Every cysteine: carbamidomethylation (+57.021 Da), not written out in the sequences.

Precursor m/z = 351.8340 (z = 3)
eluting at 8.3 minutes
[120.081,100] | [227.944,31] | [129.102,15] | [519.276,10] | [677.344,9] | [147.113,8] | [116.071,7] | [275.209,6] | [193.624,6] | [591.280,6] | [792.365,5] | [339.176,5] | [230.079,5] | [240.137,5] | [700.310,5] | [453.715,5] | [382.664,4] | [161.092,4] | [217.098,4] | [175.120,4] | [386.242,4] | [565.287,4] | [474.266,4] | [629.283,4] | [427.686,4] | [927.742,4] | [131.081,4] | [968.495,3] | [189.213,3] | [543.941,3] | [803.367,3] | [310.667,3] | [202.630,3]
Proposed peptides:
- FNDGTDEKK 99%
Formula: C44H68N12O18; Mass error: +2.6 ppm; Intensity explained: 63%; From protein: ATP synthase F(1) complex subunit alpha, mitochondrial (Atp5f1a, Q03265); Position in protein: 232-240; Observed mass: 1052.480 Da
Annotated peaks:
imm(F): 120.081
y1-H2O: 129.102
y4: 519.276
y6: 677.344
y1: 147.113
y2: 275.209
y3-H2O(2+): 193.624
y7: 792.365
y6(2+): 339.176
internal-ND: 230.079
y8(2+): 453.715
y3-H2O: 386.242
y5(2+): 310.667
y3(2+): 202.630

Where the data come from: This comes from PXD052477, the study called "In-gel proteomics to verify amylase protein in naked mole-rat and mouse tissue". Species in the dataset: Mus musculus and Heterocephalus glaber. Digest: trypsin. Acquisition: HCD on Orbitrap Exploris 480.